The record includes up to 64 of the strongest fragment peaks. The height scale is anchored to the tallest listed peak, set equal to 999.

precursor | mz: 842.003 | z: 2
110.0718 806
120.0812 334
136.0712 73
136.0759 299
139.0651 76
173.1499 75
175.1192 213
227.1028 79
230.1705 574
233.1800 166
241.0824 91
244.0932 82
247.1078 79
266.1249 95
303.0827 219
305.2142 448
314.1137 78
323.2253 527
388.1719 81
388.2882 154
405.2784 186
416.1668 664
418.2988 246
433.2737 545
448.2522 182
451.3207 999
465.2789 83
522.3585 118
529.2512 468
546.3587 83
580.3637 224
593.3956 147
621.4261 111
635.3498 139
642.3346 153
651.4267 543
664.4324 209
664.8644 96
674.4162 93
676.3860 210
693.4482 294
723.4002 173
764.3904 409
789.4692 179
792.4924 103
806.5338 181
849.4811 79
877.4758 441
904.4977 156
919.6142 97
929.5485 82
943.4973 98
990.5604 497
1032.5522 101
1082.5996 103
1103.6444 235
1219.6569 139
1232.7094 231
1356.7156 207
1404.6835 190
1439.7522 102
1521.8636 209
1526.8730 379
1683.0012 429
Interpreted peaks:
intact tag 305.2142
a1 405.2784
b1 433.2737
y1 451.3207
y2 580.3637
b2 635.3498
y3 693.4482
b3 764.3904
y4 806.5338
a4 849.4811
b4 877.4758
y5 919.6142
b5 990.5604
b6 1103.6444
p 1683.0012
Likeliest peptide: (+304.21)-QW(+15.99)ELLLEK(+304.21) - fairly high
Mods: a TMTpro tag on the N-terminus, oxidation on W2 and a TMTpro tag on K8
Chemical formula: C66[13C]14H129N13[15N]4O21
Theoretical neutral mass: 1681.9900 Da
Share of listed intensity explained: 34%
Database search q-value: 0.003
Order not shown by the fragments: none

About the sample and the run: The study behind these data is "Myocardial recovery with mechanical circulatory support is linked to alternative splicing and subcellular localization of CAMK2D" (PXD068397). Species: Homo sapiens. The peptides result from digestion with trypsin. Analysis was carried out on Q Exactive HF-X. Processing: isotope clusters collapsed and converted to charge 1; other peaks left as measured.